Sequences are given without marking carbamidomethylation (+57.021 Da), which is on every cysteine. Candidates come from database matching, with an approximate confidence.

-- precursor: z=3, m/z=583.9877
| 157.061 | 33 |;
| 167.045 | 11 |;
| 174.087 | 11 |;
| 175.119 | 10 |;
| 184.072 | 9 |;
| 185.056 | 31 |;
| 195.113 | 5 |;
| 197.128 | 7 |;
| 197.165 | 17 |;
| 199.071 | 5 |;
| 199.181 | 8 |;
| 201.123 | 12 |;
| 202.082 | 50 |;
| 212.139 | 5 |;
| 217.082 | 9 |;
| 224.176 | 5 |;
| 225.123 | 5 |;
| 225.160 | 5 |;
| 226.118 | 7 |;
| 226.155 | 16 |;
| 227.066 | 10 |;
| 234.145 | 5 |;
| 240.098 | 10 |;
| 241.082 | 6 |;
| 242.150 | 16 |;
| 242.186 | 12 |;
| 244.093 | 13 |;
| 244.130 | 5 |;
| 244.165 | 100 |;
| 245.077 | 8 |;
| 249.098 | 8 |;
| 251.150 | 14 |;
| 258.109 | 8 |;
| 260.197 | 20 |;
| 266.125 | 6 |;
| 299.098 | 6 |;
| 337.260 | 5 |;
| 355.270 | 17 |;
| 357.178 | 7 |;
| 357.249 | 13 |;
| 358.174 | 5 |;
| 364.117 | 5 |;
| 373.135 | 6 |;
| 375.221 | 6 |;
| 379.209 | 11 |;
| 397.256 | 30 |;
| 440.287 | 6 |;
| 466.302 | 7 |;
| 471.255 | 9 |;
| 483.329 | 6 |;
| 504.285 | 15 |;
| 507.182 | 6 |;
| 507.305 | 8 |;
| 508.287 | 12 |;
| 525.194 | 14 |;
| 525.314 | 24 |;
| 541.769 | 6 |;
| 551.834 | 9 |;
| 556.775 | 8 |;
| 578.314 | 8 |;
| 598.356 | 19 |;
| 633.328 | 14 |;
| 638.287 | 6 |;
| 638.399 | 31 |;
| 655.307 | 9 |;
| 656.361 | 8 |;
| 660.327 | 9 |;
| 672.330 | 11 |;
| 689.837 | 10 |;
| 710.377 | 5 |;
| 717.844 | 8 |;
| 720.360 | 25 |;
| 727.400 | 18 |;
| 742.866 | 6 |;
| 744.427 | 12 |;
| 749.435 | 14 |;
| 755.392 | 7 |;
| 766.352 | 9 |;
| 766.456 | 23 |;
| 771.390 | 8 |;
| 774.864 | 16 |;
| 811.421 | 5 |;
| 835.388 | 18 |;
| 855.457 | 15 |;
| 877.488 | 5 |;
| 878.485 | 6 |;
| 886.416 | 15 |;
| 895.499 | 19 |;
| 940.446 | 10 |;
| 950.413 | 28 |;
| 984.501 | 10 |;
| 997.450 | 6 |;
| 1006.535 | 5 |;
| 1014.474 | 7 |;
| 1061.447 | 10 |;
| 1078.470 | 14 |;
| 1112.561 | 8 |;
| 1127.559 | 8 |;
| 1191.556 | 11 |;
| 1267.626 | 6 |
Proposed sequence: KLIQDQ(+0.98)QEQIQHLK
Match probability: 0.98
Modified residues: deamidation on Q6; Intensity explained: 31%; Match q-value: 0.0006; Protein's organism: Homo sapiens; Residues the ladder does not order: K1-L2, L13-K14
Peak labels: y2 260.20, y3 397.26, y4 525.31, y5 638.40, y6 766.46, y7 895.50, y10 1267.63, b2 242.19, b3 355.27, b4 483.33, b5 598.36, b6 727.40, b7 855.46, b8 984.50, b9 1112.56, y4-H2O 507.31, y4-NH3 508.29, y6-NH3 749.44, y6-NH3 2+ 375.22, y7-H2O 877.49, y8-NH3 1006.54, y11-NH3 2+ 689.84, b2-H2O 224.18, b2-NH3 225.16, b3-H2O 337.26, b4-NH3 466.30, b6-NH3 710.38, p-NH3 3+ 578.31, internal IQD 357.18, internal QDQ(+0.98) 373.14, internal IQH 379.21

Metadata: organism=Homo sapiens. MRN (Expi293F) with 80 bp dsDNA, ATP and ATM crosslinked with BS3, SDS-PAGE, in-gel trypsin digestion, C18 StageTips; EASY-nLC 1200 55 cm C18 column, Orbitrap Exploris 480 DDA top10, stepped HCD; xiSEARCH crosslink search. The sample: material: purified recombinant MRN complex with ATM and DNA; strain: Expi293F (expression host); treatment: BS3 crosslinking with 80 bp dsDNA, ATP and ATM; extract: in-gel trypsin digest. The proteins were cleaved with trypsin. For these measurements the instrument was Orbitrap Exploris 480. Multiply charged fragments may be listed at their singly charged m/z, since the data were charge-deconvoluted.